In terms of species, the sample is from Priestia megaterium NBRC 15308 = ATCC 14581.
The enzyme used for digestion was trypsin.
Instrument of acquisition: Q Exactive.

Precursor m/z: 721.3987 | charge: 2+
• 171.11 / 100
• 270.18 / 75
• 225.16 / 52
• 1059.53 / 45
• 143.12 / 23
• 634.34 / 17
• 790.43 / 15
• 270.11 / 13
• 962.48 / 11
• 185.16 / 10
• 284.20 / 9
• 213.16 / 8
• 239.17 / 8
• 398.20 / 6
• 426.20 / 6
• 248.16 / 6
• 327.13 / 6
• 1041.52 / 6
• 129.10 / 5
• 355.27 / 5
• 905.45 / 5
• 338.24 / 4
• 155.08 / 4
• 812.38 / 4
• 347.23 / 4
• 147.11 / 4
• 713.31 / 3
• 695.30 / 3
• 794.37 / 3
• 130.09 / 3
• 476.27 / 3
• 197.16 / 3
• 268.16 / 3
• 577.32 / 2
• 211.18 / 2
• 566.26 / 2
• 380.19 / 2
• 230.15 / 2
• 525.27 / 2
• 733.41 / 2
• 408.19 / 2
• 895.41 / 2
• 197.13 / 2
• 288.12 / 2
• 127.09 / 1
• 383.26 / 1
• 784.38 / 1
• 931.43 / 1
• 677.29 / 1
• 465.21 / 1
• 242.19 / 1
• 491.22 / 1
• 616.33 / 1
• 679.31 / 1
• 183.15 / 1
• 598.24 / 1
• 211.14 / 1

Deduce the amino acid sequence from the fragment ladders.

At charge 2+, a precursor m/z of 721.3987 gives a neutral mass of 1440.783 Da.

y ions in order from the C-terminus, measured from water plus a proton (19.018):
y1 147.11: +128.09 = K
y2 248.16: +101.05 = T
y3 347.23: +99.07 = V
y4 476.27: +129.04 = E
y5 577.32: +101.05 = T
y6 634.34: +57.02 = G
y7 733.41: +99.07 = V
y8 790.43: +57.02 = G
y9 905.45: +115.02 = D
y10 962.48: +57.03 = G
y11 1059.53: +97.05 = P
Between the last y ion and the whole peptide (MH+): 382.26 = a stretch that the mass alone does not identify

b ladder, starting at 1.007 for a proton, read from the N-terminus:
b2 171.11: +170.10 = a gap, perhaps A + V, or G + L/I
b3 270.18: +99.07 = V
b4 383.26: +113.08 = L/I

The steps fix [170.10 Da]VLPGDGVGTEVTK, where a mass stands for residues that they leave open. L is written for L/I.

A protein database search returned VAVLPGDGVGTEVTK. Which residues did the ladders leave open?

- VA: calculated 170.106, observed 170.10
The peptide's calculated mass is 1440.782 Da.

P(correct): 99%
Ion assignments: {"b2": 171.11, "b3": 270.18, "y11": 1059.53, "a2": 143.12, "y6": 634.34, "y8": 790.43, "PGD internal": 270.11, "y10": 962.48, "VL-CO internal": 185.16, "AVL internal": 284.20, "VL internal": 213.16, "PGDGV internal": 426.20, "y2": 248.16, "PGDG internal": 327.13, "y11-H2O": 1041.52, "y1-H2O": 129.10, "a4": 355.27, "y9": 905.45, "PG internal": 155.08, "y3": 347.23, "y1": 147.11, "y1-NH3": 130.09, "y4": 476.27, "LPG internal": 268.16, "y5": 577.32, "y2-H2O": 230.15, "y7": 733.41, "GTE internal": 288.12, "PG-CO internal": 127.09, "b4": 383.26, "a3": 242.19, "y6-H2O": 616.33, "LP-CO internal": 183.15, "LP internal": 211.14}